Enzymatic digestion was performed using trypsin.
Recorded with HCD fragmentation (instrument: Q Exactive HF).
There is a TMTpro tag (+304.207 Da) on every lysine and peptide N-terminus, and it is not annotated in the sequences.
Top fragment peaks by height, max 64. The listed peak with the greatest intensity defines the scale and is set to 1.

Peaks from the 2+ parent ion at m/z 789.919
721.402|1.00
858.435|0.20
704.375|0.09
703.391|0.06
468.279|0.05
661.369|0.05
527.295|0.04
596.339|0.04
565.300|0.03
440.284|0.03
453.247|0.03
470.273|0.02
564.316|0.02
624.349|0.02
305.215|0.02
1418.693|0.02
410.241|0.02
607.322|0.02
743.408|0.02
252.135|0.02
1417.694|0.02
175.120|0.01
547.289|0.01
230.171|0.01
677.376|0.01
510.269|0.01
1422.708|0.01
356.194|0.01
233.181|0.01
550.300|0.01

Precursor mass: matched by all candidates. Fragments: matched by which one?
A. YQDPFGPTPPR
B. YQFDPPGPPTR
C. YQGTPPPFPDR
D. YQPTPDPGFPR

YQFDPPGPPTR, option B. Matched ions (b and y): 5 for A, 9 for B, 3 for C and 3 for D.

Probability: 99%
Matched peaks:
y1	175.120
PPG internal	252.135
intact tag	305.215
y3-NH3	356.194
a1	440.284
y4-NH3	453.247
b1	468.279
y4	470.273
y5-NH3	510.269
y5	527.295
PPGPPT internal	547.289
b2	596.339
y6-NH3	607.322
y6	624.349
y7-H2O	703.391
y7-NH3	704.375
y7	721.402
b3	743.408
b4	858.435